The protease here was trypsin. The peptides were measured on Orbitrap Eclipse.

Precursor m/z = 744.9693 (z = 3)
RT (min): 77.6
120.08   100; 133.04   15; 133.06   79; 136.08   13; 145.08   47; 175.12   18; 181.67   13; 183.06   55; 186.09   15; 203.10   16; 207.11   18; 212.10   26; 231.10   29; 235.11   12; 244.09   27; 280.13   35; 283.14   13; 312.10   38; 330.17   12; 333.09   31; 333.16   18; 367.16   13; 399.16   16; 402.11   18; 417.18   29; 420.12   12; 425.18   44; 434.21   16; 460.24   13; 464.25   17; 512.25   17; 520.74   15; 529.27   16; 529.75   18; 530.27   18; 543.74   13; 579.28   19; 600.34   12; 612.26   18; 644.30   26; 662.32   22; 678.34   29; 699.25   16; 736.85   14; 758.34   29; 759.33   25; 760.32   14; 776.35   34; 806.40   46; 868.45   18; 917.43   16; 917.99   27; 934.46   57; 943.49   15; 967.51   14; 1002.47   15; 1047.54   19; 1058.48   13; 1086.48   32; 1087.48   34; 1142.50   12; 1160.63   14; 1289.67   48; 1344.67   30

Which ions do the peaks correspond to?
120.08 -> imm(F) | 133.04 -> imm(C(cam)) | 133.06 -> y1 | 186.09 -> b2 | 280.13 -> y2 | 283.14 -> int. PNA | 333.09 -> int. C(cam)GD | 333.16 -> b3 | 367.16 -> y3 | 417.18 -> b4-NH3 | 420.12 -> int. C(cam)GDS | 434.21 -> b4 | 529.27 -> b5-H2O | 530.27 -> b5-NH3 | 644.30 -> b6-H2O | 662.32 -> b6 | 699.25 -> y6 | 758.34 -> b7-H2O | 759.33 -> b7-NH3 | 776.35 -> b7 | 1058.48 -> b10 | 1142.50 -> b11-NH3

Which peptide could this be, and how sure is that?
QGFTIDNPNATGSC(cam)AC(cam)GDSFN
How sure: 99%

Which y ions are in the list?
y1, y2, y3 and y6.

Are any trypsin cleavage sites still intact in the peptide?
It has none.